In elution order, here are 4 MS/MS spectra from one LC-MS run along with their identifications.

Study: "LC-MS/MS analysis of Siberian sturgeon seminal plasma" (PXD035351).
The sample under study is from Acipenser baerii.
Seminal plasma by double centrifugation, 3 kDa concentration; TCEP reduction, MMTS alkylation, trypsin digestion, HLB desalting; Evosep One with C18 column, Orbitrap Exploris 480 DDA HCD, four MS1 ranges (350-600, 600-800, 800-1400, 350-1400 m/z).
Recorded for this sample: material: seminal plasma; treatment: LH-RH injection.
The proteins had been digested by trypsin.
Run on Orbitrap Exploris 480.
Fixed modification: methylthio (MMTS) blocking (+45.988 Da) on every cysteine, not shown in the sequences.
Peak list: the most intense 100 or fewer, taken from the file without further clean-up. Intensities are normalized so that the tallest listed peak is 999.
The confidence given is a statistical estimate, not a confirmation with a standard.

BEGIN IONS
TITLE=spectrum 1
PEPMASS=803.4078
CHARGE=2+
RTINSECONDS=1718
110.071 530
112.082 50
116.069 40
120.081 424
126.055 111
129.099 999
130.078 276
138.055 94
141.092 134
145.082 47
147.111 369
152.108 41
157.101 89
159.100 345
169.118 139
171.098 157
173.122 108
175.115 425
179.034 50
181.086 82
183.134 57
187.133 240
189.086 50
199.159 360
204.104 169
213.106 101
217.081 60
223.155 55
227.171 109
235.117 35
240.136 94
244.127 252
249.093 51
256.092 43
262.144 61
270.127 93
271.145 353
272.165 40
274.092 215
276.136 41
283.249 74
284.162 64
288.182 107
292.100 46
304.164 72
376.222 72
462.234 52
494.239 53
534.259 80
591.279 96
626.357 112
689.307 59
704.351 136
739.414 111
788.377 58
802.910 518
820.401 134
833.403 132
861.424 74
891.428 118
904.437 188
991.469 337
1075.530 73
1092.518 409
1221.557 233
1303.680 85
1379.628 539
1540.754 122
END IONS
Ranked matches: {"ILGTETSAELEETGR": "90%"}
Annotated peaks:
- y4, 462.23
- y5, 591.28
- y6, 704.35
- y7, 833.40
- y8, 904.44
- y9, 991.47
- y10, 1092.52
- y11, 1221.56
- y13, 1379.63

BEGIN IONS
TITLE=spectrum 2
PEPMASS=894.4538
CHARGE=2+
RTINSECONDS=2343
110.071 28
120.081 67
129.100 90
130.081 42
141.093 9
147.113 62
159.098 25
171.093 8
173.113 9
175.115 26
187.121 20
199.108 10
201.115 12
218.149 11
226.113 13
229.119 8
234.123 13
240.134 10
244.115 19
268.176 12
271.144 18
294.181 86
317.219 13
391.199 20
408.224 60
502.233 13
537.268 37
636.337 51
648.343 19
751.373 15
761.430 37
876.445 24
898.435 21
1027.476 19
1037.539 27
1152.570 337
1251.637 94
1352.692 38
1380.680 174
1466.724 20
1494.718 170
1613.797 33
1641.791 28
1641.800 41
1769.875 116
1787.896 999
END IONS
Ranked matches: {"KRYEAIEFDVENFK": "99%"}
Annotated peaks:
- F immonium, 120.08
- y1, 147.11
- int(VE), 229.12
- b2-NH3, 268.18
- y2, 294.18
- y3-NH3, 391.20
- y3, 408.22
- y4, 537.27
- y5, 636.34
- b5, 648.34
- b6, 761.43
- y7, 898.44
- y8, 1027.48
- b8, 1037.54
- b9, 1152.57
- b10, 1251.64
- a11, 1352.69
- b11, 1380.68
- a12, 1466.72
- b12, 1494.72
- a13, 1613.80
- b13, 1641.79
- p, 1787.90

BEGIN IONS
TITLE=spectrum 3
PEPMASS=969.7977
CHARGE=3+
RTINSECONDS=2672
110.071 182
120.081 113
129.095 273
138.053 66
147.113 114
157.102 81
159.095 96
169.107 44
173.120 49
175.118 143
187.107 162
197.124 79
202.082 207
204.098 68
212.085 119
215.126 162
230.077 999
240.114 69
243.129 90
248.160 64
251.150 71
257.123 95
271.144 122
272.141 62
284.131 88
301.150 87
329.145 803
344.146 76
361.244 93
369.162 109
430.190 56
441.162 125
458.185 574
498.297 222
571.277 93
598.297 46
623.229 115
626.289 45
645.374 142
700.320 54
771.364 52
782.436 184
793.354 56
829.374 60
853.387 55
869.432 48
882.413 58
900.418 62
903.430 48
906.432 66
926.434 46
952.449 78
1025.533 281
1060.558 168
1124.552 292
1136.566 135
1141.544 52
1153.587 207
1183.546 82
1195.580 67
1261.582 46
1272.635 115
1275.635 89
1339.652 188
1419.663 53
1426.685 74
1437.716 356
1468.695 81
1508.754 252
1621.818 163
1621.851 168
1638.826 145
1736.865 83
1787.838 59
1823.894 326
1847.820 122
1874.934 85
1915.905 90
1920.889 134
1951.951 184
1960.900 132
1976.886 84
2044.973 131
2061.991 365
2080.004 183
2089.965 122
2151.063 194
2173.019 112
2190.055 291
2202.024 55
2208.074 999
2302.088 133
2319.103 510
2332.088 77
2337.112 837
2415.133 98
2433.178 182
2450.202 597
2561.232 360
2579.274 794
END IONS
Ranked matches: {"NDVEIEGAQQSDLAFHQGWHFHLTK": "99%"}
Annotated peaks:
- H immonium, 110.07
- F immonium, 120.08
- y1, 147.11
- a2, 202.08
- b2, 230.08
- y2, 248.16
- int(HL), 251.15
- int(QQ), 257.12
- a3, 301.15
- b3, 329.15
- int(DVE), 344.15
- y3, 361.24
- a4, 430.19
- b4-NH3, 441.16
- b4, 458.19
- y4, 498.30
- b5, 571.28
- y5, 645.37
- b6, 700.32
- y6, 782.44
- y8, 1025.53
- y9-NH3, 1136.57
- y9, 1153.59
- y10-H2O, 1272.64
- y23²⁺, 1339.65
- y11, 1437.72
- y12, 1508.75
- y13, 1621.85
- y14, 1736.87
- y15, 1823.89
- y16, 1951.95
- y17-H2O, 2061.99
- y17, 2080.00
- y18, 2151.06
- y19-H2O, 2190.06
- y19, 2208.07
- y20-H2O, 2319.10
- y20, 2337.11
- y21-NH3, 2433.18
- y21, 2450.20
- y22-H2O, 2561.23
- y22, 2579.27

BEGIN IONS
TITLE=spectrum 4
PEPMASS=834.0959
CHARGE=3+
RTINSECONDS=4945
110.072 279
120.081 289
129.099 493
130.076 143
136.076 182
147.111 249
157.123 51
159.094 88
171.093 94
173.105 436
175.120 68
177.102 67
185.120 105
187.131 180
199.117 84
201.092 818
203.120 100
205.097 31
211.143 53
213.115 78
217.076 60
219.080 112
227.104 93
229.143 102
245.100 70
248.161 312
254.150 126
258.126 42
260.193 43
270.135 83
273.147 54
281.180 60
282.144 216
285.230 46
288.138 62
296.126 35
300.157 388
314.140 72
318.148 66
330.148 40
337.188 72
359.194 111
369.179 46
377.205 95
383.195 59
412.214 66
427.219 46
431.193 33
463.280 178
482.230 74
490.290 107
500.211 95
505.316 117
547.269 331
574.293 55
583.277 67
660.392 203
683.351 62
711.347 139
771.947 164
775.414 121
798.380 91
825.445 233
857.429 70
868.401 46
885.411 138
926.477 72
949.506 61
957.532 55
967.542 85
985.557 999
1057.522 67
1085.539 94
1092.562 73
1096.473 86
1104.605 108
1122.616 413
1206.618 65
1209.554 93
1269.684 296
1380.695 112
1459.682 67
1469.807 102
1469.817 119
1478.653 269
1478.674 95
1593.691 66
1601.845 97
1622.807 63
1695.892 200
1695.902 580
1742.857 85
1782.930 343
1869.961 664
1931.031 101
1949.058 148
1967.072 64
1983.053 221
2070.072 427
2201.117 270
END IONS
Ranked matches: {"EAVMSISSPESLFHPIDGILETK": "99%"}
Annotated peaks:
- H immonium, 110.07
- F immonium, 120.08
- y1, 147.11
- int(PI), 211.14
- int(MS), 219.08
- int(PE), 227.10
- y2, 248.16
- b3-H2O, 282.14
- b3, 300.16
- int(VMS), 318.15
- y3-H2O, 359.19
- y3, 377.21
- int(PIDG), 383.20
- int(PESL), 427.22
- b4, 431.19
- y4, 490.29
- b5-H2O, 500.21
- y6, 660.39
- int(PESLFH), 711.35
- y7, 775.41
- y17-H2O²⁺, 926.48
- y9-H2O, 967.54
- y9, 985.56
- y20-NH3²⁺, 1092.56
- y10-H2O, 1104.61
- y10, 1122.62
- y11, 1269.68
- y13, 1469.81
- y15, 1695.89
- y16, 1782.93
- y17, 1869.96
- y18, 1983.05
- y19, 2070.07
- y20, 2201.12